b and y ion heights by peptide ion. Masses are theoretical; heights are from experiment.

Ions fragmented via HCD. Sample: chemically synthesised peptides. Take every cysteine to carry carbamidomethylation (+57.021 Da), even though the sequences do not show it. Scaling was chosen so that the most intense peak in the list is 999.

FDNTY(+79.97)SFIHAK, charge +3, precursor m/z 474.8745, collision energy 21
147.113 40 y1+
178.108 10 y3++
218.150 90 y2+
234.650 30 y4++
263.103 330 b2+
308.184 50 y5++
351.700 70 y6++
355.209 170 y3+
377.146 50 b3+
468.293 180 y4+
473.215 140 y7++
478.193 80 b4+
523.739 280 y8++
580.760 999 y9++
603.237 40 b9++
615.361 110 y5+
638.274 999 y10++
702.393 180 y6+
721.223 40 b5+
808.255 50 b6+
945.423 80 y7+
955.323 10 b7+
1046.471 10 y8+

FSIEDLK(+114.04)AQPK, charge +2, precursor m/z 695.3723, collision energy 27
147.113 40 y1+
235.108 320 b2+
244.166 739 y2+
348.192 60 b3+
372.224 140 y3+
399.745 10 y6++
443.261 370 y4+
457.259 30 y7++
477.234 120 b4+
521.780 100 y8++
578.322 519 y9++
592.261 110 b5+
621.838 250 y10++
685.399 430 y5+
705.345 50 b6+
798.483 290 y6+
913.510 759 y7+
947.483 120 b7+
1018.520 100 b8+
1042.553 999 y8+
1146.579 260 b9+
1155.637 270 y9+
1242.669 110 y10+

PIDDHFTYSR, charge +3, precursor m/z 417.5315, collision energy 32
175.119 170 y1+
211.144 70 b2+
262.151 130 y2+
289.632 100 b5++
326.171 60 b3+
363.166 20 b6++
405.698 310 y6++
413.690 20 b7++
425.214 300 y3+
441.198 200 b4+
463.212 160 y7++
520.725 330 y8++
526.262 999 y4+
577.267 180 y9++
578.257 200 b5+
673.330 959 y5+
810.389 100 y6+
925.416 50 y7+
1040.443 60 y8+